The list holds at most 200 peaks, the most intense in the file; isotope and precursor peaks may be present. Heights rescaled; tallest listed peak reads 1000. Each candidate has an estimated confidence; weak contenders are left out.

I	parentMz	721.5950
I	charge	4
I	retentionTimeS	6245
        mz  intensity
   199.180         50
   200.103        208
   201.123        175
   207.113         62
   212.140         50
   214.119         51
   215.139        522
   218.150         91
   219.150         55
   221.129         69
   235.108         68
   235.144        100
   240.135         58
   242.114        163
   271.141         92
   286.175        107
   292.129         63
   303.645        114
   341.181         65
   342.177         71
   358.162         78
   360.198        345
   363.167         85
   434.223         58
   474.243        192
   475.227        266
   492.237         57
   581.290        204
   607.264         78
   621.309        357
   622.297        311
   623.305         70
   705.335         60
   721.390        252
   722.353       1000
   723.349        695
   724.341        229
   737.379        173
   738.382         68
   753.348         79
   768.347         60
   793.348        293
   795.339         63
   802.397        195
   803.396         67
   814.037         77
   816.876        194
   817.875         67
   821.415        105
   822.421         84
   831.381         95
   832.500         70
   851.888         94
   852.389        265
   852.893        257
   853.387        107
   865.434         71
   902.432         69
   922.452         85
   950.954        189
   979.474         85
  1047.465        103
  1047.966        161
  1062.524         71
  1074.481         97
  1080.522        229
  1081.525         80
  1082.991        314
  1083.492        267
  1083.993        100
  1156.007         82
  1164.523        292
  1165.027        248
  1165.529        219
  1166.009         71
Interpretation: TIAAAQYASGADVIYQAAGGTGAGVFSEAK, carrying a potassium ion in place of a proton (+37.956 Da) at an undetermined site
Conf.: 40%
Precursor neutral mass: 2882.351 Da
Peak labels:
200.103 → int. AAG
201.123 → y2-NH3
214.119 → int. AAA
215.139 → b2
218.150 → y2
286.175 → b3
342.177 → int. AAAQ
363.167 → int. AQY
434.223 → y4
475.227 → y10-NH3^2+
581.290 → y5
737.379 → y7
738.382 → y7 M+1
865.434 → y9
1047.465 → y22^2+
1047.966 → y22^2+ M+1
1062.524 → y12-H2O
1074.481 → y23-NH3^2+
1080.522 → y12
1081.525 → y12 M+1
1082.991 → y23^2+
1083.492 → y23^2+ M+1
1083.993 → y23^2+ M+2
1156.007 → y24-NH3^2+
1164.523 → y24^2+
1165.027 → y24^2+ M+1
1165.529 → y24^2+ M+2

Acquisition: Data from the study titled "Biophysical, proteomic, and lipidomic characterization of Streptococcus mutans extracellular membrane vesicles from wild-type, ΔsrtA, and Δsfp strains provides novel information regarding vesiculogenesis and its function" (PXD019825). Sample organism: Streptococcus mutans serotype C. The sample was digested using trypsin. Instrument = Q Exactive HF.